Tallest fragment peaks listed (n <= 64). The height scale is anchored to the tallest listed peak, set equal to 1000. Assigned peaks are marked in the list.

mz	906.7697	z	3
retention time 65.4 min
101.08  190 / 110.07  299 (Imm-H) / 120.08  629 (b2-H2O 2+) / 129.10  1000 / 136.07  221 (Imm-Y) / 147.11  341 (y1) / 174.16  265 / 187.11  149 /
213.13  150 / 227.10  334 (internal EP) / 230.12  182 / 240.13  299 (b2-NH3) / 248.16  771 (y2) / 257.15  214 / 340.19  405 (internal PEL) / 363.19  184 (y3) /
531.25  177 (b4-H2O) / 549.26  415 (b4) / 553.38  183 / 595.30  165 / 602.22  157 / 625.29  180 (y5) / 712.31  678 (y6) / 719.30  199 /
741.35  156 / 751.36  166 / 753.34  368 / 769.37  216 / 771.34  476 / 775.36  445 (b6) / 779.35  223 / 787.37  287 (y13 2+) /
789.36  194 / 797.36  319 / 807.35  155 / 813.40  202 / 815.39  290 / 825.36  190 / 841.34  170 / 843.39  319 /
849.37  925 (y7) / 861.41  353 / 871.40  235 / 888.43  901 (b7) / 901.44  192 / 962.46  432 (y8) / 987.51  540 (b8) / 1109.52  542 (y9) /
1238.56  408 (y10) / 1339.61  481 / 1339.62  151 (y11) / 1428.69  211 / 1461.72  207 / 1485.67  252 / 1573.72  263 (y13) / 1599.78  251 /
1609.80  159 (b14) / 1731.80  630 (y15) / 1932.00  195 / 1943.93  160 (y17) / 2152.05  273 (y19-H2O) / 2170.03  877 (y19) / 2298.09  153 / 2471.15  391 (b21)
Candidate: KQYEPELVGTSFTEFLHSFDDTK (prob. 0.99)
Theoretical neutral mass: 2717.2861 Da; Backbone bonds with an ion: 15 of 22; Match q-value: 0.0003; Neutral mass: 2717.287 Da

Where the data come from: Proteolysis was carried out with trypsin.